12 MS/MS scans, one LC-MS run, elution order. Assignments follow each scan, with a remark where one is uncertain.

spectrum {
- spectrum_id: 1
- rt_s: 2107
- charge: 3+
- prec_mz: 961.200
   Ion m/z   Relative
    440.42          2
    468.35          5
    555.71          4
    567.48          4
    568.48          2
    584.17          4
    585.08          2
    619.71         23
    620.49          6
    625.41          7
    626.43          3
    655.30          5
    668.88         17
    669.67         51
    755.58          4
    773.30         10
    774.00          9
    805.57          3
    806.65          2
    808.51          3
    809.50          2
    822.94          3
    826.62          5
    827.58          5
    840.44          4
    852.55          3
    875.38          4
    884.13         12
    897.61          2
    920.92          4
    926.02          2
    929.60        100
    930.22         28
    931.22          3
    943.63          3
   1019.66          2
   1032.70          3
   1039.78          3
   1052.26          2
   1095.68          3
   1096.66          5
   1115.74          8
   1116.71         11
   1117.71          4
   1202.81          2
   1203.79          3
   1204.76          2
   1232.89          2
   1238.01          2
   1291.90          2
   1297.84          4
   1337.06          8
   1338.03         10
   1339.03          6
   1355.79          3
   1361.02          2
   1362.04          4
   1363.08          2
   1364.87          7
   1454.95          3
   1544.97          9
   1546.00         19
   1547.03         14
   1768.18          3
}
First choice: (tmtpro)-EK(tmtpro)GSVGAVPSGTSPGGVATTAAAGSR selected as M+1 (prob. 0.60); alternatively (tmtpro)-YASTFTINNPLGLASAEQQGLILR (prob. 0.10)
Different peptides fit this precursor.
Peaks accounted for (top candidate): 805.57 [y9], 1115.74 [y13], 1202.81 [y14], 1361.02 [y16], 1544.97 [y18], 773.30 [y18^2], 555.71 [b5^2], 584.17 [b6^2], 619.71 [b7^2], 1337.06 [b8], 668.88 [b8^2], 943.63 [y11-H2O]

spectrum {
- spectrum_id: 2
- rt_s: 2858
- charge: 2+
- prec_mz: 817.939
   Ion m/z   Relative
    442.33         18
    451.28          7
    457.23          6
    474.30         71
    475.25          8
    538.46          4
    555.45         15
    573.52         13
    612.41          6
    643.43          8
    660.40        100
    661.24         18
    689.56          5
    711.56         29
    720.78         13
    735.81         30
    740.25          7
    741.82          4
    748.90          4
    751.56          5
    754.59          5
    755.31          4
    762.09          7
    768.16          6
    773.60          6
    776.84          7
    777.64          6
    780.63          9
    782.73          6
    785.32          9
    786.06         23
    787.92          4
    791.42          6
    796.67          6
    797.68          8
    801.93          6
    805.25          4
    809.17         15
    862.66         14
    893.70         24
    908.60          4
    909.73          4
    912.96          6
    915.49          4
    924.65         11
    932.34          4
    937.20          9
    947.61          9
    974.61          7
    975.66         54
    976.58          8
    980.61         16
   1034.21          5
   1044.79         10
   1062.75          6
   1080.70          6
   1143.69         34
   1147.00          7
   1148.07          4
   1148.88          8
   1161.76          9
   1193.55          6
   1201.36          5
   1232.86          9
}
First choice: (tmtpro)-HIGVC(triox)ISVANNR (prob. 0.45); alternatively (tmtpro)-HLGVC(triox)ISVANNR (prob. 0.45)
Mass alone cannot separate the I and L versions.
Peaks accounted for (top candidate): 474.30 [y4], 573.52 [y5], 660.40 [y6], 773.60 [y7], 924.65 [y8], 1080.70 [y10], 442.33 [b1], 555.45 [b2], 612.41 [b3], 711.56 [b4], 862.66 [b5], 975.66 [b6], 1161.76 [b8], 1232.86 [b9], 643.43 [y6-NH3], 1044.79 [b7-H2O], 1143.69 [b8-H2O], 947.61 [a6], 809.17 [precursor-H2O^2], 475.25 [y4 13C], 661.24 [y6 13C], 976.58 [b6 13C]

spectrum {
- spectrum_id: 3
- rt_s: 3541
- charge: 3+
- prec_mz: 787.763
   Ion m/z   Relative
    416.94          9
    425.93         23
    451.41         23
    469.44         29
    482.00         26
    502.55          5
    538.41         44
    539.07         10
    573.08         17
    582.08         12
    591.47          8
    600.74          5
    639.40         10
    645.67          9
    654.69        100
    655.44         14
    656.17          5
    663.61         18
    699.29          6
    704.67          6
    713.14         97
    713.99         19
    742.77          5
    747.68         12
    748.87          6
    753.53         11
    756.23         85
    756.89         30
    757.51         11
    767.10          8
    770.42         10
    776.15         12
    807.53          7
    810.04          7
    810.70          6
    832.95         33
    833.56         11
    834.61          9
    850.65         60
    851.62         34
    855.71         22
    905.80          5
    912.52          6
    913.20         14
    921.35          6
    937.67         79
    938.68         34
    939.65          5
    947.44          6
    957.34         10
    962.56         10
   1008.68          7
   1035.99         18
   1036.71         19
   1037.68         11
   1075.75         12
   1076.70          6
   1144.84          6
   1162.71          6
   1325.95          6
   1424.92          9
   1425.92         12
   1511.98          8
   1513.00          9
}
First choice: (tmtpro)-SQAN(deam)GAGALSYVSPNTSK(tmtpro) (prob. 0.90)
Peaks accounted for: 451.41 [y1], 639.40 [y3], 753.53 [y4], 850.65 [y5], 425.93 [y5^2], 937.67 [y6], 469.44 [y6^2], 1036.71 [y7], 600.74 [y8^2], 591.47 [b3], 962.56 [b8], 482.00 [b8^2], 1075.75 [b9], 1162.71 [b10], 582.08 [b10^2], 1325.95 [b11], 663.61 [b11^2], 1424.92 [b12], 713.14 [b12^2], 1511.98 [b13], 833.56 [y5-NH3], 502.55 [b2-H2O], 573.08 [b10-H2O^2], 654.69 [b11-H2O^2], 747.68 [b13-H2O^2], 538.41 [y2 or b9^2], 756.23 [b13^2 or y12-NH3^2], 851.62 [y5 13C], 938.68 [y6 13C], 1037.68 [y7 13C], 1076.70 [b9 13C]

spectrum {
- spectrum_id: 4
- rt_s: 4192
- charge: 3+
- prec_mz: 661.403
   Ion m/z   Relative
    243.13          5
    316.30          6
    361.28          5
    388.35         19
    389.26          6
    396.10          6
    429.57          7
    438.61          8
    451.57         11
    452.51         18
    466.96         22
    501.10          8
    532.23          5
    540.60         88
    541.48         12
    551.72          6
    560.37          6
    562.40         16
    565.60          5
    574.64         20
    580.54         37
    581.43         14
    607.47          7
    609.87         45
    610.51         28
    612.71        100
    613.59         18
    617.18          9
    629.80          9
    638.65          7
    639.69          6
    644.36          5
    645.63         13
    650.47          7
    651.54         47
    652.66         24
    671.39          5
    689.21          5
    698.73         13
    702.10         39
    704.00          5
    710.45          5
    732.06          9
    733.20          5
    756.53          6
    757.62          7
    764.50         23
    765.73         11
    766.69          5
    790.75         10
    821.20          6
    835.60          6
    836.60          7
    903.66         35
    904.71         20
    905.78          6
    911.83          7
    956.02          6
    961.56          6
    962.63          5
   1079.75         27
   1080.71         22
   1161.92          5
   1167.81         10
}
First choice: IEVEK(tmtpro)PFAIAK(tmtpro)E (prob. 0.99)
Peaks accounted for: 580.54 [y2], 651.54 [y3], 764.50 [y4], 835.60 [y5], 1079.75 [y7], 540.60 [y7^2], 756.53 [y8^2], 821.20 [y9^2], 243.13 [b2], 903.66 [b5], 452.51 [b5^2], 501.10 [b6^2], 574.64 [b7^2], 609.87 [b8^2], 702.10 [b10^2], 612.71 [b11^3], 562.40 [y2-H2O], 581.43 [y2 13C], 652.66 [y3 13C], 904.71 [b5 13C], 1080.71 [y7 13C]

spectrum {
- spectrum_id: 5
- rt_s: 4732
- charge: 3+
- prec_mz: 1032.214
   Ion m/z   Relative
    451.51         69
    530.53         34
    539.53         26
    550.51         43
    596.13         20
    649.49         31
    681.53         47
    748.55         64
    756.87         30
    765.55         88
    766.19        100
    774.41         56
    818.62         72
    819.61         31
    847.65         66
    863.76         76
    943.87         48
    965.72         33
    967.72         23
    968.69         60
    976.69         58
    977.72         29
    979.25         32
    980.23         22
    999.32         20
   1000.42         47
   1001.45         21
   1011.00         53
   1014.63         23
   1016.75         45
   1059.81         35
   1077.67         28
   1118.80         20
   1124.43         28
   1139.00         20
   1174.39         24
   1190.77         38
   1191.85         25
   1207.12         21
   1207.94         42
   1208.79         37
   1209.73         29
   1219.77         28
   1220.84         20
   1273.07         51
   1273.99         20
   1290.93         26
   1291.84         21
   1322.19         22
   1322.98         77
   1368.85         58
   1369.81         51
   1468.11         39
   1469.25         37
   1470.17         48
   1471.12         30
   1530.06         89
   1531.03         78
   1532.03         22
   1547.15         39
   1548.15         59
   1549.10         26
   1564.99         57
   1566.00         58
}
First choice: (tmtpro)-SQEVVETMC(cam)PVPAAATSNVHMVK(tmtpro) selected as M+1 (prob. 0.99)
Peaks accounted for: 451.51 [y1], 550.51 [y2], 681.53 [y3], 818.62 [y4], 1118.80 [y7], 1219.77 [y8], 1290.93 [y9], 1530.06 [y12], 765.55 [y12^2], 863.76 [y14^2], 943.87 [y15^2], 1059.81 [y17^2], 1124.43 [y18^2], 649.49 [b3], 748.55 [b4], 847.65 [b5], 976.69 [b6], 1077.67 [b7], 539.53 [b7^2], 1368.85 [b9], 1564.99 [b11], 1139.00 [b19^2], 1207.12 [b20^2], 1273.07 [b21^2], 1322.19 [b22^2], 1014.63 [y6-NH3], 1190.77 [b8-H2O], 819.61 [y4 13C], 977.72 [b6 13C], 1191.85 [b8-H2O 13C], 1220.84 [y8 13C], 1291.84 [y9 13C], 1369.81 [b9 13C], 1531.03 [y12 13C], 1566.00 [b11 13C]

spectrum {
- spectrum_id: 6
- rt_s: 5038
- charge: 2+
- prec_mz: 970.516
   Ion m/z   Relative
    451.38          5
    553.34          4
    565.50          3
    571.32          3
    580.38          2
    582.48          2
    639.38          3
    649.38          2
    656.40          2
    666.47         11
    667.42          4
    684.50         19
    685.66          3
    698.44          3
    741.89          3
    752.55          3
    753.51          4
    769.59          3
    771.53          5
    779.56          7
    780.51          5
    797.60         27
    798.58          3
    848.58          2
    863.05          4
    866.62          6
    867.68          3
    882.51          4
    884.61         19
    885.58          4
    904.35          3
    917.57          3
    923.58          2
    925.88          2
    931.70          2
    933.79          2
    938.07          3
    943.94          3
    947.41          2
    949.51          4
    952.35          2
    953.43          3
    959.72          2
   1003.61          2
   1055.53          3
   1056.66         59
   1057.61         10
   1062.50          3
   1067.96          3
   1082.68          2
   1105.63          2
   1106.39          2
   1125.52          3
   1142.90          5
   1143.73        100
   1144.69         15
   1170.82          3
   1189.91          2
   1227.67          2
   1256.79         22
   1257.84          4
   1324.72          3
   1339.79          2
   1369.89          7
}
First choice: SQLELLISPTC(cam)SC(cam)K(tmtpro) (prob. 0.99)
Peaks accounted for: 451.38 [y1], 698.44 [y3], 959.72 [y5], 1056.66 [y6], 1143.73 [y7], 1256.79 [y8], 1369.89 [y9], 863.05 [y12^2], 684.50 [b6], 797.60 [b7], 884.61 [b8], 1082.68 [b10], 553.34 [b5-H2O], 666.47 [b6-H2O], 779.56 [b7-H2O], 866.62 [b8-H2O], 769.59 [a7], 798.58 [b7 13C], 885.58 [b8 13C], 1057.61 [y6 13C], 1144.69 [y7 13C], 1257.84 [y8 13C]

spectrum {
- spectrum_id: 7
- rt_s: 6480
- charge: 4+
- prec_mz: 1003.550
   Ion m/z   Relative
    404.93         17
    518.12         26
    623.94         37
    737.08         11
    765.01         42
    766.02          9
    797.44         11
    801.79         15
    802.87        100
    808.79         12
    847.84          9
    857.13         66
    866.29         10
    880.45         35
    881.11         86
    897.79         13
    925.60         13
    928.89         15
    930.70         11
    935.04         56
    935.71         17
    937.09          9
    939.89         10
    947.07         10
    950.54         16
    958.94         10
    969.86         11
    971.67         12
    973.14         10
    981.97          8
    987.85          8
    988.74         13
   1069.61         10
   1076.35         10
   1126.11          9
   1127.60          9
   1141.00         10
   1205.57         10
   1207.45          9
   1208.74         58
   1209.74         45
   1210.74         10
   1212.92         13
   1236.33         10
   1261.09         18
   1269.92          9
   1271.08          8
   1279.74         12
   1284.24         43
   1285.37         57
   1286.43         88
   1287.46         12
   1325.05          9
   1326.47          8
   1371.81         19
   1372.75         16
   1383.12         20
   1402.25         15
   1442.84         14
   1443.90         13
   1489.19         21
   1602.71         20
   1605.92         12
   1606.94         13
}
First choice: (tmtpro)-AK(tmtpro)PEPDILEEEK(tmtpro)IYAYPSNITSETGFR selected as M+1 (prob. 0.90); alternatively (tmtpro)-AK(tmtpro)PEPDILEEEK(tmtpro)IYAYPSN(deam)ITSETGFR (prob. 0.10)
Either deamidation, or the instrument picked a heavier isotope.
Peaks accounted for (top candidate): 797.44 [y7], 1208.74 [y11], 1371.81 [y12], 1442.84 [y13], 1605.92 [y14], 1076.35 [y16^2], 1141.00 [y17^2], 1269.92 [y19^2], 1326.47 [y20^2], 1383.12 [y21^2], 1489.19 [y23^2], 404.93 [b2^2], 518.12 [b4^2], 623.94 [b6^2], 737.08 [b8^2], 801.79 [b9^2], 866.29 [b10^2], 930.70 [b11^2], 857.13 [b14^3], 1402.25 [b16^2], 935.04 [b16^3], 1205.57 [y18^2 or b24-H2O^3], 1209.74 [y11 13C], 1372.75 [y12 13C], 1443.90 [y13 13C], 1606.94 [y14 13C]

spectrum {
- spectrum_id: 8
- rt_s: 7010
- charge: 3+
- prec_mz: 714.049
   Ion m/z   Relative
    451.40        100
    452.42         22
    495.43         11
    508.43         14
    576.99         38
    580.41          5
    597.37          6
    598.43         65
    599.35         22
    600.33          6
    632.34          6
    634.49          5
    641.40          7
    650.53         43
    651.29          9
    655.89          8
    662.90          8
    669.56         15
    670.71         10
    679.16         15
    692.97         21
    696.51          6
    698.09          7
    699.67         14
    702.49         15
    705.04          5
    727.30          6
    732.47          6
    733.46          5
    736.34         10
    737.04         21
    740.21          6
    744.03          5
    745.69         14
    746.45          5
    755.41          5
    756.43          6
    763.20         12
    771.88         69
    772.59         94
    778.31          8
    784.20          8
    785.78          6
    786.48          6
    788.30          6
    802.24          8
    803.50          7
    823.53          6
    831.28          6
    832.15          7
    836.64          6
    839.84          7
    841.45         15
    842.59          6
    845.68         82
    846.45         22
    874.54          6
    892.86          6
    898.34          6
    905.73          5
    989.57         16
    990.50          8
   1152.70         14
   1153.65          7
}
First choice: (tmtpro)-LAN(deam)QAADYFGDAFK(tmtpro) (prob. 0.65); alternatively (tmtpro)-LANQ(deam)AADYFGDAFK(tmtpro) (prob. 0.30)
The doubt is over which residue is modified.
Peaks accounted for (top candidate): 451.40 [y1], 598.43 [y2], 841.45 [y5], 705.04 [y10^2], 732.47 [b4], 803.50 [b5], 874.54 [b6], 989.57 [b7], 495.43 [b7^2], 1152.70 [b8], 576.99 [b8^2], 650.53 [b9^2], 679.16 [b10^2], 736.34 [b11^2], 771.88 [b12^2], 845.68 [b13^2], 580.41 [y2-H2O], 823.53 [y5-H2O], 786.48 [b5-NH3], 763.20 [b12-H2O^2], 669.56 [y3 or y9^2], 452.42 [y1 13C], 599.35 [y2 13C], 842.59 [y5 13C], 990.50 [b7 13C], 1153.65 [b8 13C]

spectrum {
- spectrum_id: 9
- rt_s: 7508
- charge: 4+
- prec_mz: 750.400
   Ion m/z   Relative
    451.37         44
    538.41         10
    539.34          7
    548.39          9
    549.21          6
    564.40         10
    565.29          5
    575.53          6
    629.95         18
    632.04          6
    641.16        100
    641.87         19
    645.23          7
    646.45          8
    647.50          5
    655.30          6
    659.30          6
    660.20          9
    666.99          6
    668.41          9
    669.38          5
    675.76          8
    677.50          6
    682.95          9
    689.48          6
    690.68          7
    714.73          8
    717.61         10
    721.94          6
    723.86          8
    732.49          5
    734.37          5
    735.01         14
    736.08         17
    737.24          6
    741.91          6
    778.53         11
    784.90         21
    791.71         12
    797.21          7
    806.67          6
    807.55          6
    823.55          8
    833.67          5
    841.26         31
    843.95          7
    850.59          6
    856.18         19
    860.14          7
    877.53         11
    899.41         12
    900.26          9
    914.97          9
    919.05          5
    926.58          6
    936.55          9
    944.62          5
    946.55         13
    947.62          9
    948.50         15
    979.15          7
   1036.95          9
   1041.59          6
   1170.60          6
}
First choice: (tmtpro)-LIDAMK(tmtpro)PFGVFEDEEELNHR selected as M+1 (prob. 0.99)
Peaks accounted for: 668.41 [y5], 926.58 [y7], 1041.59 [y8], 1170.60 [y9], 659.30 [y10^2], 784.90 [y17^3], 646.45 [b3], 641.16 [b6^2], 791.71 [b9^2], 841.26 [b10^2], 914.97 [b11^2], 979.15 [b12^2], 1036.95 [b13^2], 717.61 [b4 or y15^3]

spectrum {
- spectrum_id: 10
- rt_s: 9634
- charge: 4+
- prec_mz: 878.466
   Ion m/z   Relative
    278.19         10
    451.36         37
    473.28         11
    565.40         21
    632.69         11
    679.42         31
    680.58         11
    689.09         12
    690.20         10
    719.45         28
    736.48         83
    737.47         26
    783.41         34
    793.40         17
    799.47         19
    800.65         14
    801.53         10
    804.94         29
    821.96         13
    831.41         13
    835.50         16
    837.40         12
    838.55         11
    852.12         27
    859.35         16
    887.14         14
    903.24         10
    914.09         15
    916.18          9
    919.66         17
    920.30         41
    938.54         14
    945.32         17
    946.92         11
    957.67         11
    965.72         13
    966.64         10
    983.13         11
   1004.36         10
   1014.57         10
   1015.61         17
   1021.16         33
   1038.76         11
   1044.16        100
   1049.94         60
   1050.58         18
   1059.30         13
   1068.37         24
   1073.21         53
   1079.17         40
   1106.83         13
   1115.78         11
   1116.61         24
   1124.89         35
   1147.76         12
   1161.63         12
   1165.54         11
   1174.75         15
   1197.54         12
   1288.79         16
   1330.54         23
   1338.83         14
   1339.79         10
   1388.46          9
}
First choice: NYSPYYNTIDDLK(tmtpro)DQIVDLTVGNNK(tmtpro) (prob. 0.99)
Peaks accounted for: 451.36 [y1], 565.40 [y2], 679.42 [y3], 736.48 [y4], 835.50 [y5], 689.09 [y10^2], 799.47 [y16^3], 1049.94 [y22^3], 278.19 [b2], 1116.61 [b9], 1004.36 [b14^2], 1068.37 [b15^2], 1124.89 [b16^2], 1338.83 [b20^2], 1388.46 [b21^2], 719.45 [y4-NH3], 1115.78 [b16-H2O^2], 680.58 [y3 13C], 737.47 [y4 13C]

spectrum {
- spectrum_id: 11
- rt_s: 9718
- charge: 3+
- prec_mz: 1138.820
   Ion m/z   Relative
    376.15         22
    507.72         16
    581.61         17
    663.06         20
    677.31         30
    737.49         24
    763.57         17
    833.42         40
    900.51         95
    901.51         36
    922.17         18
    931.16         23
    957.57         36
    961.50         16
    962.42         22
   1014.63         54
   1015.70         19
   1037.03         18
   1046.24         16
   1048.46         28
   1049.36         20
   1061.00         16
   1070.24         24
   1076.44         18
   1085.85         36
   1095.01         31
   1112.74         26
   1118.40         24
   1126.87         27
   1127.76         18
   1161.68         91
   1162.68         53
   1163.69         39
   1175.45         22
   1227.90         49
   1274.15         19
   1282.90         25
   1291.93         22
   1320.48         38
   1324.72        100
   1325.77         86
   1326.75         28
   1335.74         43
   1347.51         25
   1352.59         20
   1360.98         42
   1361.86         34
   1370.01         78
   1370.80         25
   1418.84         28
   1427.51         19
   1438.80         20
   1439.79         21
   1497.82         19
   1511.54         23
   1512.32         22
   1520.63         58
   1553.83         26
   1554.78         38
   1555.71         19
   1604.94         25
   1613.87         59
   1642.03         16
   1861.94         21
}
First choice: (tmtpro)-GFGGGGYGGFYNSDGYGGNYN(deam)SQGVDWWGN (prob. 0.40); alternatively (tmtpro)-GFGGGGYGGFYNSDGYGGN(deam)YNSQGVDWWGN (prob. 0.35); alternatively (tmtpro)-GFGGGGYGGFYNSDGYGGNYNSQ(deam)GVDWWGN (prob. 0.10); alternatively (tmtpro)-GFGGGGYGGFYN(deam)SDGYGGNYNSQGVDWWGN (prob. 0.05)
The doubt is over which residue is modified.
Peaks accounted for (top candidate): 376.15 [y3], 677.31 [y5], 833.42 [y7], 961.50 [y8], 1048.46 [y9], 1554.78 [y14], 737.49 [b6], 900.51 [b7], 957.57 [b8], 1014.63 [b9], 1161.68 [b10], 581.61 [b10^2], 1324.72 [b11], 663.06 [b11^2], 1438.80 [b12], 763.57 [b13^2], 931.16 [b16^2], 1126.87 [b20^2], 1227.90 [b22^2], 1291.93 [b23^2], 1320.48 [b24^2], 1370.01 [b25^2], 1427.51 [b26^2], 1520.63 [b27^2], 1642.03 [b29^2], 922.17 [b16-H2O^2], 1282.90 [b23-H2O^2], 1497.82 [y13 or a13], 901.51 [b7 13C], 1015.70 [b9 13C], 1049.36 [y9 13C], 1162.68 [b10 13C], 1325.77 [b11 13C], 1439.79 [b12 13C], 1555.71 [y14 13C]

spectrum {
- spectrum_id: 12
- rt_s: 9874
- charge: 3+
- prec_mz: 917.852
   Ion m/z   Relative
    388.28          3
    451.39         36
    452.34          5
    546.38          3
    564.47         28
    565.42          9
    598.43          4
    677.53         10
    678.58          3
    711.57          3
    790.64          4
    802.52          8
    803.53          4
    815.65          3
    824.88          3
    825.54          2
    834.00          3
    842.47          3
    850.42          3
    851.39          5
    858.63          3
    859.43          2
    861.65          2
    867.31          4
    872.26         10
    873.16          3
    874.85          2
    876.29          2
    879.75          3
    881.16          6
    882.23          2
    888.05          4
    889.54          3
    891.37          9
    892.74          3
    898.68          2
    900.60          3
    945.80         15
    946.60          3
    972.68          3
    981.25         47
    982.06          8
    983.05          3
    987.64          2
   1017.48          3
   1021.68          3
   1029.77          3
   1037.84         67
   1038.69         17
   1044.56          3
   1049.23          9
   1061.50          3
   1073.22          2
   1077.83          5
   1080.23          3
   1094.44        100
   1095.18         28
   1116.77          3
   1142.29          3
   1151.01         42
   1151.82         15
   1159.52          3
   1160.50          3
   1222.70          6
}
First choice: (tmtpro)-LQQQPGC(cam)TAEETLEALILK(tmtpro) selected as M+1 (prob. 0.85); alternatively (tmtpro)-LQQ(deam)QPGC(cam)TAEETLEALILK(tmtpro) (prob. 0.05); alternatively (tmtpro)-LQQQ(deam)PGC(cam)TAEETLEALILK(tmtpro) (prob. 0.05)
Either deamidation, or the instrument picked a heavier isotope.
Peaks accounted for (top candidate): 451.39 [y1], 564.47 [y2], 677.53 [y3], 790.64 [y4], 861.65 [y5], 802.52 [b4], 945.80 [b14^2], 981.25 [b15^2], 1037.84 [b16^2], 1094.44 [b17^2], 1151.01 [b18^2], 872.26 [b13-H2O^2], 452.34 [y1 13C], 565.42 [y2 13C], 678.58 [y3 13C], 803.53 [b4 13C]

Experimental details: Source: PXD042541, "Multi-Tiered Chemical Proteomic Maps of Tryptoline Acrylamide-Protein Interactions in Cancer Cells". The analysed material came from Homo sapiens. Experimental condition: strain: Ramos; material: cells. The enzyme used for digestion was trypsin. Ion dissociation was performed by CID. Fragment masses are of low resolution, good to about 0.5 m/z.